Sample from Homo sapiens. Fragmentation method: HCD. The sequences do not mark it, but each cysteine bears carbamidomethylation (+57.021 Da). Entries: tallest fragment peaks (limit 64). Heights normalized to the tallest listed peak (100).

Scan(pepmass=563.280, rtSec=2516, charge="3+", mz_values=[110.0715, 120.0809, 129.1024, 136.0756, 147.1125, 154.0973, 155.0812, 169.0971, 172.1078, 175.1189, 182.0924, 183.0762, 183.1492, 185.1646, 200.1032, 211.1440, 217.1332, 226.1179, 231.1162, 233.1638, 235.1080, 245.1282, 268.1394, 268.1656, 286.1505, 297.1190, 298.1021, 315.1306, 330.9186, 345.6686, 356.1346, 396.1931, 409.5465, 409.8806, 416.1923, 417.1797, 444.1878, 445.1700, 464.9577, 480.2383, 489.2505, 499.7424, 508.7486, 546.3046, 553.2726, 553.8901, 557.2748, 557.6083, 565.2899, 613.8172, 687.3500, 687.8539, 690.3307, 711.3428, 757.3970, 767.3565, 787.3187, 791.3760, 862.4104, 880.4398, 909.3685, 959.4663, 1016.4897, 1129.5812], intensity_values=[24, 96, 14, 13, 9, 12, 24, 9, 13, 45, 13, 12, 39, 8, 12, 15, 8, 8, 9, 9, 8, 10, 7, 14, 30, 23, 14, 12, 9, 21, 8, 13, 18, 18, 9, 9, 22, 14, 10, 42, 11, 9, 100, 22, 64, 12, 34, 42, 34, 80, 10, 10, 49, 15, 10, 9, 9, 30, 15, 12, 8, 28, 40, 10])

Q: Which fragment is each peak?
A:
mz,ion
175.1189,y(1)
553.2726,y(5)
690.3307,y(6)
345.6686,y(6)++
791.3760,y(7)
396.1931,y(7)++
862.4104,y(8)
959.4663,y(9)
480.2383,y(9)++
1016.4897,y(10)
508.7486,y(10)++
1129.5812,y(11)
565.2899,y(11)++
613.8172,y(12)++
687.3500,y(13)++
200.1032,b(2)
315.1306,b(3)
499.7424,y(10)-H2O++
182.0924,b(2)-H2O
183.0762,b(2)-NH3
297.1190,b(3)-H2O
298.1021,b(3)-NH3
444.1878,b(4)-H2O
445.1700,b(4)-NH3
711.3428,b(7)-H2O
172.1078,a(2)
557.2748,prec-H2O+++
155.0812,internal GP
169.0971,internal PA
183.1492,internal PL-CO
211.1440,internal PL
217.1332,internal FP-CO
226.1179,internal GPA
245.1282,internal FP
268.1656,internal PLG
110.0715,imm. H
120.0809,imm. F
136.0756,imm. Y
557.6083,prec-H2O+++ 13C
687.8539,y(13)++ 13C

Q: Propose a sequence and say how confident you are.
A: QADFPLGPATHGGTYR
Match confidence: very strong, 99%

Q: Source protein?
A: Killer cell immunoglobulin-like receptor 3DS1 (KIR3DS1, Q14943), residues 277 to 292 (not unique: other genes encoding it, 7).

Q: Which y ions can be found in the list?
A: y1, y5, y6, y7, y8, y9, y10, y11, y12 and y13.

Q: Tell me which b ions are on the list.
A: b2 and b3.

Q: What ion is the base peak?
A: The peak at m/z 508.7486 comes from y(10)++, that is, the last 10 residues (GPATHGGTYR), charge 2+.